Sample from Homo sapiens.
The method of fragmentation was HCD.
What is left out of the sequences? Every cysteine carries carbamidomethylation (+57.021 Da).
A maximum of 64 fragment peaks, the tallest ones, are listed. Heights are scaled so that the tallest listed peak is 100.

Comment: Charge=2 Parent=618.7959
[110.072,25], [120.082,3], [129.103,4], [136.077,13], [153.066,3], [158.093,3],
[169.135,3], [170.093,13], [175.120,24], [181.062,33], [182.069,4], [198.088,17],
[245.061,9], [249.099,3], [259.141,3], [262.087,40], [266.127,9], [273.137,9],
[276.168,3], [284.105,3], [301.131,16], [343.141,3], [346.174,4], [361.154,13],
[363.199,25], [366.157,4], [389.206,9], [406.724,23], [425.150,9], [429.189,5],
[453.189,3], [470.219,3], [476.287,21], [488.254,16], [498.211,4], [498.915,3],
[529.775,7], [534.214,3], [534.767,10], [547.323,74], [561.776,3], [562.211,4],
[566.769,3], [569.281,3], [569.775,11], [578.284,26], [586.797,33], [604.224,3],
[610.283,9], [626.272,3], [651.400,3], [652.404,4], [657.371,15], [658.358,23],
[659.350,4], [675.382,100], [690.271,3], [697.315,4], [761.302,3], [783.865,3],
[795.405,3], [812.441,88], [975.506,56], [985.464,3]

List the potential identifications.
NM[Oxidation]YHQALSTR
P(correct): 0.99
Other possibilities: none

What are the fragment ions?
imm H at 110.07, imm Y at 136.08, y1-NH3 at 158.09, y1 at 175.12, b2-CH4SO at 198.09, b2-NH3 at 245.06, y2-NH3 at 259.14, b2 at 262.09, int HQ at 266.13, int YH-CO at 273.14, y2 at 276.17, int YH at 301.13, y3-NH3 at 346.17, b3-CH4SO at 361.15, y3 at 363.20, y7++ at 406.72, b3 at 425.15, b7-NH3++ at 429.19, y4 at 476.29, y8++ at 488.25, b4-CH4SO at 498.21, y9-CH4SO++ at 529.78, a4 at 534.21, y5 at 547.32, y9++ at 561.78, b4 at 562.21, parent-CH4SO++ at 586.80, parent-NH3++ at 610.28, b5-CH4SO at 626.27, y6-H2O at 657.37, y6-NH3 at 658.36, y6 at 675.38, b5 at 690.27, b6 at 761.30, y7 at 812.44, y8 at 975.51

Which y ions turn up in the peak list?
y1, y2, y3, y4, y5, y6, y7, y8 and y9.

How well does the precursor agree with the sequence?
Theoretical m/z 618.7931; mass error +4.5 ppm.

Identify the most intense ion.
Peak m/z 675.382 -> y6: the last 6 residues (QALSTR), charge 1+.